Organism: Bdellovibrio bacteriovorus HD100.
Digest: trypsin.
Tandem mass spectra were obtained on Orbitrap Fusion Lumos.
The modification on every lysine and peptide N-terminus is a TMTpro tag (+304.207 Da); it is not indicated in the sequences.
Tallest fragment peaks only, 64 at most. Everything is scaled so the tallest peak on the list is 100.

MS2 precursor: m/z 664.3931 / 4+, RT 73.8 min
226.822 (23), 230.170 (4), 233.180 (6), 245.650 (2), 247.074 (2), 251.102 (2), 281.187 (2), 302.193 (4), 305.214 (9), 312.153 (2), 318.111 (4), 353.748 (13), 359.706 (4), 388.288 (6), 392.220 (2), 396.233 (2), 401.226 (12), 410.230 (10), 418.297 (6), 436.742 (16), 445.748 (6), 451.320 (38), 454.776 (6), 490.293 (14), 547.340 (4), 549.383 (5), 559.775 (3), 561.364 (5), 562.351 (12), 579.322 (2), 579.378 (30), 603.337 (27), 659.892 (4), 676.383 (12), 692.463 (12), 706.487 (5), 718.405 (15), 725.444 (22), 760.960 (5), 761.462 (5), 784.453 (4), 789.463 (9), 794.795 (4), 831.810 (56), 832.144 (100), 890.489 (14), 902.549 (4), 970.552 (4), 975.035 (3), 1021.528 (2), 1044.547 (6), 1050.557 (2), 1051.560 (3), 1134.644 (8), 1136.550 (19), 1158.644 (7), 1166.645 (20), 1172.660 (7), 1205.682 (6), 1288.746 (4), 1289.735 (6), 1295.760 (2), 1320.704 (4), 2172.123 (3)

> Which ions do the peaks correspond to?
  603.34 y8++
  725.44 b7++
  353.75 y3++
  676.38 b3
  789.46 b4
  305.21 intact tag
  1134.64 y7
  1205.68 y8
  454.78 y5++
  418.30 b1
  761.46 b8++ 13C
  760.96 b8++
  706.49 y3
  547.34 b2
  659.89 precursor-H2O++++
  902.55 b5
  1320.70 y9
  975.04 b12++

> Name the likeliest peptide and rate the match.
LEEILKDAPESDKVR - 99%
Likely interfering peptide: GQIDTAMDYLQK, charge 3, m/z 664.36; its peaks: y1 451.32, b2 490.29, y2 579.38, y3 692.46, b4 718.41, b6 890.49, y5 970.55, b7 1021.53, b8 1136.55